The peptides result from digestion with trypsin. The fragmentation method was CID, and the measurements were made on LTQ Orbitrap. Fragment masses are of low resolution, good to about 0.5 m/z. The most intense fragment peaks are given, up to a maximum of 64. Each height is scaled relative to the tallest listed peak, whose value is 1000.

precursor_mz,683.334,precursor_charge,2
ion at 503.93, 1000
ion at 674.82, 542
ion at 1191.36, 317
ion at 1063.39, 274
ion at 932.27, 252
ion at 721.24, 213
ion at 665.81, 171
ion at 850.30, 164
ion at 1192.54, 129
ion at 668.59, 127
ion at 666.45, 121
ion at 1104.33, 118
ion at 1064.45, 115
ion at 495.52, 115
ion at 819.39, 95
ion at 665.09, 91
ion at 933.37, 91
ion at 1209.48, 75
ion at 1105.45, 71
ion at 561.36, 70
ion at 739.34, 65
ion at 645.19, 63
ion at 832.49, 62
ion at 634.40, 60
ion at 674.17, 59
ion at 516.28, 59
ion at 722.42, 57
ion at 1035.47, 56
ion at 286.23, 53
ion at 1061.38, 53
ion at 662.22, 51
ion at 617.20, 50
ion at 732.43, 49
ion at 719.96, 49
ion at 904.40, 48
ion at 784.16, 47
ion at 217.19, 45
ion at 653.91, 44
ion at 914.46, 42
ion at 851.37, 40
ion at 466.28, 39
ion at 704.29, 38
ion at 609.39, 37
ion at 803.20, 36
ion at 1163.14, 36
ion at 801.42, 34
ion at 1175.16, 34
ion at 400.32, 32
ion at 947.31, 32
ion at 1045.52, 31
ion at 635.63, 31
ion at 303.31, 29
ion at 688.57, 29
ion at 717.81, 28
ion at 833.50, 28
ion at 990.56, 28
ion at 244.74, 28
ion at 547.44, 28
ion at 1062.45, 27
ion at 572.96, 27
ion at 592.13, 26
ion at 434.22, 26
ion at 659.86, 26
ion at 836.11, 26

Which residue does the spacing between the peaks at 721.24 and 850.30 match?
The gap equals 129.06 and corresponds to glutamate (E), which has a residue mass of 129.04.

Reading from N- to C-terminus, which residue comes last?
R, arginine.

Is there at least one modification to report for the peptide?
No modification to report.

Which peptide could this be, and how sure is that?
1. MIDRESSLMQR	near certain

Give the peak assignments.
| m/z | ion |
|---|---|
| 434.22 | y3 |
| 503.93 | y8 2+ |
| 516.28 | b4 |
| 561.36 | y9 2+ |
| 645.19 | b5 |
| 721.24 | y6 |
| 722.42 | y6 M+1 |
| 732.43 | b6 |
| 819.39 | b7 |
| 850.30 | y7 |
| 851.37 | y7 M+1 |
| 904.40 | a8 |
| 914.46 | b8-H2O |
| 932.27 | b8 |
| 933.37 | b8 M+1 |
| 1045.52 | b9-H2O |
| 1063.39 | b9 |
| 1064.45 | b9 M+1 |
| 1104.33 | y9-NH3 |
| 1105.45 | y9-NH3 M+1 |
| 1191.36 | b10 |
| 1192.54 | b10 M+1 |

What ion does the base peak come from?
The peak at m/z 503.93 is y8 2+: the last 8 residues (RESSLMQR), charge 2+.

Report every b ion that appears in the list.
b4, b5, b6, b7, b8, b9 and b10.

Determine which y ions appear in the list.
y3, y6, y7, y8 and y9.

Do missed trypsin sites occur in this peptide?
1, located after R4.